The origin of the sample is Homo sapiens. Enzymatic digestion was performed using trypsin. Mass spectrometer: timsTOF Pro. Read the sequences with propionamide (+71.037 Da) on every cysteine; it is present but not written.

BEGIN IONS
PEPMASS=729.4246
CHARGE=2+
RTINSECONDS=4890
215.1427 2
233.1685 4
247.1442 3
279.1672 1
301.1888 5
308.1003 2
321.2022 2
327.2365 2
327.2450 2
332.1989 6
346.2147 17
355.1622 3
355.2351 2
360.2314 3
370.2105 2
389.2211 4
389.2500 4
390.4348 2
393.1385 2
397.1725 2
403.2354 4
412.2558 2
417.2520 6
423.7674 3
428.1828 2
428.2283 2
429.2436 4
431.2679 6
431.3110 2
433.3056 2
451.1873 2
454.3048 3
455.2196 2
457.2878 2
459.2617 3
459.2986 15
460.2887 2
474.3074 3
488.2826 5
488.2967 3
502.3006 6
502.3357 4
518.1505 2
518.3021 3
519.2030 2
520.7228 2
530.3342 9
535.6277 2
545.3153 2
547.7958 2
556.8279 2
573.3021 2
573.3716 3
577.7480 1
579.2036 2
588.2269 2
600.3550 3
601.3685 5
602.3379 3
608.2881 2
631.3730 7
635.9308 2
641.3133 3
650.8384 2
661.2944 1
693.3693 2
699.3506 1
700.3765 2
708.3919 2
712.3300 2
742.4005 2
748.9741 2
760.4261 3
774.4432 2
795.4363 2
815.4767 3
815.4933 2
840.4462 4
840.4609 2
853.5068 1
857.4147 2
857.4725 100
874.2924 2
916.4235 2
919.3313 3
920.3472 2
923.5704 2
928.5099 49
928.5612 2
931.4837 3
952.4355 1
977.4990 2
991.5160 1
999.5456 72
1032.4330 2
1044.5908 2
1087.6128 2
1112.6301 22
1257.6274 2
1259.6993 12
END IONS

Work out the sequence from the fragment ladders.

Precursor record: m/z 729.4246 | charge 2+ | neutral mass 1456.835 Da.

y series from the C-terminal end, starting value H2O + H+ (19.018):
y(n) 389.2500: +370.2322 = an unread stretch
y(n) 518.3021: +129.0521 = E
y(n) 631.3730: +113.0709 = L/I
y(n) 760.4261: +129.0531 = E
y(n) 857.4725: +97.0464 = P
y(n) 928.5099: +71.0374 = A
y(n) 999.5456: +71.0357 = A
y(n) 1112.6301: +113.0845 = L/I
y(n) 1259.6993: +147.0692 = F
MH+ minus the last y ion: 198.14 = tentatively V + V

From a start of one proton (1.007), the b ions read from the N-terminal end:
b(n) 346.2147: +345.2074 = an unread stretch
b(n) 459.2986: +113.0839 = L/I
b(n) 530.3342: +71.0356 = A
b(n) 601.3685: +71.0343 = A

So far the sequence reads <198.14>FLAAPELE<370.2322>, with masses in place of the unread parts. I and L are not distinguished.

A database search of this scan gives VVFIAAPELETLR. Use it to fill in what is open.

VV accounts for the 198.14 gap (calc. 198.137).
TLR accounts for the 370.2322 gap (calc. 370.233).
Total: 1456.829 Da calculated, 1456.835 Da from the precursor.

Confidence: very high
Annotation:
int. VF 247.1442
int. FIA 332.1989
b3 346.2147
y3 389.2500
int. FIAA 403.2354
y7^2 429.2436
int. VFIA 431.2679
b4 459.2986
a5 502.3357
y4 518.3021
b5 530.3342
y10^2 556.8279
a6 573.3716
b6 601.3685
y5 631.3730
y6-H2O 742.4005
y6 760.4261
y7-NH3 840.4462
y7 857.4725
y8 928.5099
y9 999.5456
y10 1112.6301
y11 1259.6993